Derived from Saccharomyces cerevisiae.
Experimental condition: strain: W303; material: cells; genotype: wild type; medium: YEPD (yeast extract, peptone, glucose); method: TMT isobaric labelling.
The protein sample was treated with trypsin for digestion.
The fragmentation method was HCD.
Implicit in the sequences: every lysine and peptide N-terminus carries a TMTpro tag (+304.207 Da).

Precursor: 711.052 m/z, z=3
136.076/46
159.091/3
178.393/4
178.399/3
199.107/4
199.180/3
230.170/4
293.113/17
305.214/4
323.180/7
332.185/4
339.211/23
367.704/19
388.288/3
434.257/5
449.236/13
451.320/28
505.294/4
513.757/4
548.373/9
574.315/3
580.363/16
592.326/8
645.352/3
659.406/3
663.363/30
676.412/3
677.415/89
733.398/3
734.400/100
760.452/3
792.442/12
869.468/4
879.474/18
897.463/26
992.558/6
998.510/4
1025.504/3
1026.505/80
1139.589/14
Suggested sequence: EASAAYEILSDPEK (0.99)
Mods: only the fixed ones
Elemental formula: C82[13C]14H153N17[15N]4O32
Matched intensity: 86%
Bonds covered: 13 of 13
Protein: Mitochondrial protein import protein MAS5 (YDJ1, P25491)
Taxon: Saccharomyces cerevisiae
Order not shown by the fragments: none
Matched peaks:
136.076/46 immonium Y
159.091/3 unknown
178.393/4 unknown
178.399/3 unknown
199.107/4 unknown
199.180/3 unknown
230.170/4 unknown
293.113/17 internal-YE
305.214/4 intact tag
323.180/7 unknown
332.185/4 unknown
339.211/23 y3^2
367.704/19 unknown
388.288/3 unknown
434.257/5 b1
449.236/13 unknown
451.320/28 y1
505.294/4 b2
513.757/4 unknown
548.373/9 unknown
574.315/3 b3-H2O
580.363/16 y2
592.326/8 b3
645.352/3 b4-H2O
659.406/3 y3-H2O
663.363/30 b4
676.412/3 unknown
677.415/89 y3
733.398/3 unknown
734.400/100 b5
760.452/3 unknown
792.442/12 y4
869.468/4 a6
879.474/18 y5
897.463/26 b6
992.558/6 y6
998.510/4 a7
1025.504/3 unknown
1026.505/80 b7
1139.589/14 b8